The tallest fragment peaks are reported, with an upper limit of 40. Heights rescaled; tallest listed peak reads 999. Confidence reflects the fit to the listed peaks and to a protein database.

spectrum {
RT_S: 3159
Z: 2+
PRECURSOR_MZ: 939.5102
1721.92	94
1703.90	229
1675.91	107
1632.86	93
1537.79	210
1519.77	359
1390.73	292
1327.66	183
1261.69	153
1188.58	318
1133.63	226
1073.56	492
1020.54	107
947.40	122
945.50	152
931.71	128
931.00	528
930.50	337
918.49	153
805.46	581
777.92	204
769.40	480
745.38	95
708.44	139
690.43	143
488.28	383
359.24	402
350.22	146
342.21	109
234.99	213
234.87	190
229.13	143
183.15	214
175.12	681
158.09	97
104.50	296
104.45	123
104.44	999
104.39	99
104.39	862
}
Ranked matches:
1. (-17.03)-QLVPIRDQSLQEELAR - high
Elemental formula: C81H136N24O27; Calculated monoisotopic mass: 1877.0007 Da; Mass error: +2.8 ppm; Matched intensity: 65%; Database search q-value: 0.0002; From protein: Alpha-actinin-2 (ACTN2, P35609); Position in protein: 616-631; Taxon: Homo sapiens; Precursor neutral mass: 1877.006 Da; Residues whose order the peaks leave open: Q1-V3, P4-R6
Peak labels: 175.12 y1, 359.24 y3, 488.28 y4, 745.38 y6, 945.50 y8, 1073.56 y9, 1188.58 y10, 777.92 y13++, 690.43 b6, 805.46 b7, 1020.54 b9, 1133.63 b10, 1261.69 b11, 1390.73 b12, 1519.77 b13, 1632.86 b14, 1703.90 b15, 158.09 y1-NH3, 229.13 y2-NH3, 342.21 y3-NH3, 1327.66 y11-NH3, 1537.79 y13-NH3, 769.40 y13-NH3++, 1675.91 a15, 930.50 precursor-H2O++, 931.00 precursor-NH3++

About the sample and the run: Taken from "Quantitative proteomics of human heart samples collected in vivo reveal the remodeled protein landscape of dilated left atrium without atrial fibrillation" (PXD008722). In terms of species, the sample is from Homo sapiens. Sample details: material: right atrium biopsy; clinical group: mitral valve regurgitation; fraction: 11. Proteins were subjected to digestion with trypsin. Instrument used: Q Exactive. Fragmentation used: HCD.